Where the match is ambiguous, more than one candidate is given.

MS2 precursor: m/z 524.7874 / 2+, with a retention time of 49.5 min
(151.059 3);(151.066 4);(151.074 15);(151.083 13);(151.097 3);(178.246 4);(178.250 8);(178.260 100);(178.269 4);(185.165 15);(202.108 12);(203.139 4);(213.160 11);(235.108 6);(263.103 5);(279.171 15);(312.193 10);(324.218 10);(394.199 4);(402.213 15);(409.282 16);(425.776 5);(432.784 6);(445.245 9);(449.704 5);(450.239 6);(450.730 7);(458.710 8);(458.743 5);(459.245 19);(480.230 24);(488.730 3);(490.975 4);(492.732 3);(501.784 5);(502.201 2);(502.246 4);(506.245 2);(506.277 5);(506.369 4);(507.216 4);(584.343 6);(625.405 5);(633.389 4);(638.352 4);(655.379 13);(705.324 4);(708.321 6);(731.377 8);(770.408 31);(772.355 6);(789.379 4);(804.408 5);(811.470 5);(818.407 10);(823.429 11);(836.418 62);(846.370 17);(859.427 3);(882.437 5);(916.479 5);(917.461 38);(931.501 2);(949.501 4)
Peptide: VLKENADFL
ID confidence: 99%
Mods: none | Molecular formula: C48H77N11O15 | Error: +0.2 ppm | Explained intensity: 32% | Backbone bonds with an ion: 7 of 8 | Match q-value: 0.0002 | Protein match: Ankyrin repeat domain-containing protein 12 (ANKRD12, Q6UB98) | Taxon: Homo sapiens | Precursor neutral mass: 1047.560 Da | Residues whose order the peaks leave open: E4-N5
Assignments: 279.171 y2; 394.199 y3; 708.321 y6; 836.418 y7; 949.501 y8; 213.160 b2; 584.343 b5; 655.379 b6; 770.408 b7; 459.245 b8++; 818.407 y7-H2O; 638.352 b6-NH3; 450.239 b8-H2O++; 450.730 b8-NH3++; 185.165 a2

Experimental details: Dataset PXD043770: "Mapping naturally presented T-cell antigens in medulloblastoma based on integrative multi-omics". This one is from Homo sapiens. Recorded for this sample: material: brain tumor tissue; clinical group: medulloblastoma; extract: HLA class I immunoprecipitation (W6/32). There was no protease digestion in this experiment. Spectra were acquired by CID fragmentation; the instrument was Orbitrap Fusion Lumos.